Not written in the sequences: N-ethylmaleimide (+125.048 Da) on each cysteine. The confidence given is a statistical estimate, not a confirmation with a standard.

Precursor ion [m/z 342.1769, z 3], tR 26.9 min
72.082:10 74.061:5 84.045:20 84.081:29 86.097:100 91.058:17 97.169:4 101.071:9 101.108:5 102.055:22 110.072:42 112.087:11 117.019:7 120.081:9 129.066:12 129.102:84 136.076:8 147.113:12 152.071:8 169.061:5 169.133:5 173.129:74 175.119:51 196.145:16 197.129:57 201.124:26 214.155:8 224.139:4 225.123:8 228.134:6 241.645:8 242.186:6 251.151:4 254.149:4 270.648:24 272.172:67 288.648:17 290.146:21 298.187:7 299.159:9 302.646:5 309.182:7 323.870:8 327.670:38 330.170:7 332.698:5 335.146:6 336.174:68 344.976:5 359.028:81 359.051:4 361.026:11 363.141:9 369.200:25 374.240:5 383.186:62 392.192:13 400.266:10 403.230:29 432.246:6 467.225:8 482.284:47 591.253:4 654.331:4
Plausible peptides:
1. QIEGGHIDR (high, 99%)
Modified residues: none
Error: -0.9 ppm
Intensity explained: 42%
Bond coverage: 7 of 8
Source protein: Ankyrin repeat and LEM domain-containing protein 2 homolog (Ankle2, Q8MQX9)
Location: 242-250
Organism: Drosophila melanogaster
Order not shown by the fragments: Q1-I2
Ions assigned: 86.097 immonium L/I | 336.174 parent-H2O 3+ | 383.186 y7-H2O 2+ | 175.119 y1 | 110.072 immonium H | 327.670 y6 2+ | 403.230 y3 | 270.648 y4 2+ | 102.055 immonium E | 290.146 y2 | 84.045 immonium E-H2O | 392.192 y7 2+ | 112.087 immonium R-NH3 | 101.071 a1 | 299.159 y5 2+ | 467.225 b5-H2O | 214.155 a2 | 225.123 b2-NH3 | 302.646 b6-H2O 2+ | 224.139 b2-H2O | 654.331 y6

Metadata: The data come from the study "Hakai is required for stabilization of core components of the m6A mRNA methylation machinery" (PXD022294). The sample originates from Drosophila melanogaster. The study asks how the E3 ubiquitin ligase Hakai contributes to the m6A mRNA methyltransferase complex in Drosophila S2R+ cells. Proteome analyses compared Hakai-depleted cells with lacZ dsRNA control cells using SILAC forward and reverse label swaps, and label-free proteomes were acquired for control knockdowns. The sample: strain: S2R+; material: cells; genotype: control knockdown (lacZ dsRNA). The peptides result from digestion with trypsin. Instrument: Q Exactive Plus, HCD.